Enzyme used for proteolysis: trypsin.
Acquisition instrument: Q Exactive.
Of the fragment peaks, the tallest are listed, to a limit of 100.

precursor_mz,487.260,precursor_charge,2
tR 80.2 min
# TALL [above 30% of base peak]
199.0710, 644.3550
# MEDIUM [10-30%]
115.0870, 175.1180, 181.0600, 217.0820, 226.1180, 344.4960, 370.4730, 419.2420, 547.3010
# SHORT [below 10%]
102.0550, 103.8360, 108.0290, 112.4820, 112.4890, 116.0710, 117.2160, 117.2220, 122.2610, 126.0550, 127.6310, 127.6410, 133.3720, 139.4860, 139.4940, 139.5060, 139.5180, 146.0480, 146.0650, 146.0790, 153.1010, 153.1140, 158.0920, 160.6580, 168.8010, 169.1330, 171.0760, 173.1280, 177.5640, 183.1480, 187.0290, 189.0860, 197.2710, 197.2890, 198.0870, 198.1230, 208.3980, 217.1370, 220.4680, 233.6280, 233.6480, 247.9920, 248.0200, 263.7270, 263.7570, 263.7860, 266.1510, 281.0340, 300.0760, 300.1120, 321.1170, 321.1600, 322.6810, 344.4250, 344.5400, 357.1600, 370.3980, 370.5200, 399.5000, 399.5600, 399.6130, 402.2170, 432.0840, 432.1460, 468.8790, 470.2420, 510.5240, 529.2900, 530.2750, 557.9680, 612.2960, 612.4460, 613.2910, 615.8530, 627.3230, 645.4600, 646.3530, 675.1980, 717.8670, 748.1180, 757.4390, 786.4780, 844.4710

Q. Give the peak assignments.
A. y(1) +R 175.12; y(3) +ML 419.24; y(4) +Q 547.30; y(5) +P 644.36; y(5)²⁺ 322.68; y(6) +L 757.44; y(7) +S 844.47; b(2) +ES 217.08; y(1)-NH3 158.09; y(3)-NH3 402.22; y(4)-H2O 529.29; y(4)-NH3 530.28; y(5)-NH3 627.32; b(2)-H2O 199.07; a(1) 102.06; a(2) 189.09; internal-PQ-CO 198.12; internal-PQ 226.12; internal-PQM 357.16; internal-LPQM 470.24

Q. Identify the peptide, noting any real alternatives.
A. ESLPQMLR 99%

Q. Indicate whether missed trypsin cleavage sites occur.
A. The peptide contains none.